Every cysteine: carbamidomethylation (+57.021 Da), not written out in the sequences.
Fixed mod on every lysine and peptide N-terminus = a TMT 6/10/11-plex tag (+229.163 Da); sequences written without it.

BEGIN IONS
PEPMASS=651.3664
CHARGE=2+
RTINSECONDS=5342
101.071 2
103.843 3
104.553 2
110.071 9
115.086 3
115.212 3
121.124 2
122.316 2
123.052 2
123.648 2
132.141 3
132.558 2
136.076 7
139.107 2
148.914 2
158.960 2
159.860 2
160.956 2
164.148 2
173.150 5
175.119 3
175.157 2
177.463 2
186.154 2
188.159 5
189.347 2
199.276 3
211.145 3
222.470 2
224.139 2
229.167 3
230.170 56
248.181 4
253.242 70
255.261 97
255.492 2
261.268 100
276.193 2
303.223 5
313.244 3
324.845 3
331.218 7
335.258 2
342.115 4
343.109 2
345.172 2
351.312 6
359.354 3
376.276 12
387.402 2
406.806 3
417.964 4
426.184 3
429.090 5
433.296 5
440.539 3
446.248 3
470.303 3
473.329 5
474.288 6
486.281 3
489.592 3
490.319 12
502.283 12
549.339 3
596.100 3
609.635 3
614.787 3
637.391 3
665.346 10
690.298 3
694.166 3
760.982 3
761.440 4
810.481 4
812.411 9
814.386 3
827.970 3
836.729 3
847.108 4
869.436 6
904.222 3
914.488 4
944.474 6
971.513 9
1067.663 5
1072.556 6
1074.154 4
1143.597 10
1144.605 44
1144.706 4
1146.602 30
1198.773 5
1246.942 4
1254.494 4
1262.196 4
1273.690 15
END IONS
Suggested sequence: TGNYFGGK - 90%
Modified residues: only the fixed ones | Molecular formula: C54[13C]8H94N12[15N]2O16 | Theoretical neutral mass: 1300.7181 Da | Mass error: +0.1 ppm | Matched intensity: 21% | Cleavages seen: 7 of 7 | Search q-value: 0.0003 | From protein: Novel STAND NTPase 3 domain-containing protein (MGAL_10B011578, A0A8B6DXU5) | Residues: 500-507 | Organism: Mytilus galloprovincialis | Neutral mass: 1300.718 Da
Ion assignments: 136.076 imm. Y | 230.170 cleaved tag | 303.223 a1 | 331.218 b1 | 376.276 y1 | 433.296 y2 | 474.288 a3 | 490.319 y3 | 502.283 b3 | 637.391 y4 | 665.346 b4 | 812.411 b5 | 869.436 b6 | 914.488 y6 | 971.513 y7

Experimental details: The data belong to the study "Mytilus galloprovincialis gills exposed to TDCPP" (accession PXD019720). The origin of the sample is Mytilus galloprovincialis. Sample conditions: run type: fraction series; material: gills; mixed conditions: control, solvent control (acetone) and TDCPP 10 µg/L at 7 and 28 days; extract: high pH reversed-phase peptide fraction; fraction: fraction 6. Cleaved with trypsin. Instrument of acquisition: LTQ Orbitrap Elite.